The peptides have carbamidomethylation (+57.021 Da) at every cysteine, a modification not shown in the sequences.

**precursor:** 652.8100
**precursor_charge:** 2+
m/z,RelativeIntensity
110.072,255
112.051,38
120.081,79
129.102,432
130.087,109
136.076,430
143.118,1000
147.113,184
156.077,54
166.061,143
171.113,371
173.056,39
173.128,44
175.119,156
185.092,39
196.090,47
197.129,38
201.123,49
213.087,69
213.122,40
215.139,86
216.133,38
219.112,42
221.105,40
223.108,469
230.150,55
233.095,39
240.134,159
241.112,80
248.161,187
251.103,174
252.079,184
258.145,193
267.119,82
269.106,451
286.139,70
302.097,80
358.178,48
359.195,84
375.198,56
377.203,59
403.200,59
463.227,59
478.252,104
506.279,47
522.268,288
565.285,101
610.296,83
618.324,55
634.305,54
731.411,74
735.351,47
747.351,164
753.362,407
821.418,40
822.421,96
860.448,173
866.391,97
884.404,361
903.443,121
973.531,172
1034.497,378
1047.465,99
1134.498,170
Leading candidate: GISYMTSSTETK
Conf.: highly likely, 90%
Molecular formula: C54H89N13O22S; Precursor error: +6.8 ppm; Backbone bonds with an ion: 9 of 11; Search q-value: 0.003; Order not fixed by the main ion series: G1-I2, T6-S7
Identified fragments:
129.10 → y1-H2O
130.09 → y1-NH3
136.08 → immonium Y
143.12 → a2
147.11 → y1
171.11 → b2
173.13 → internal IS-CO
201.12 → internal IS
223.11 → internal SY-CO
230.15 → a3
233.10 → internal MT
240.13 → b3-H2O
248.16 → y2
251.10 → internal SY
258.15 → b3
359.20 → y3-H2O
377.20 → y3
403.20 → b4-H2O
478.25 → y4
565.29 → y5
634.31 → y6-H2O
735.35 → y7-H2O
753.36 → y7
866.39 → y8-H2O
884.40 → y8
1047.47 → y9
1134.50 → y10

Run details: Organisms in this study: Spodoptera frugiperda and Trichoplusia ni. Sample conditions: strain: Sf21; material: cells; extract: tryptic peptides, high pH reversed-phase prefractionated; method: MaxQuant Andromeda peak list, HCD FTMS. Peptides were produced with trypsin as the protease. The software merged each recognised isotope cluster into one peak at charge 1.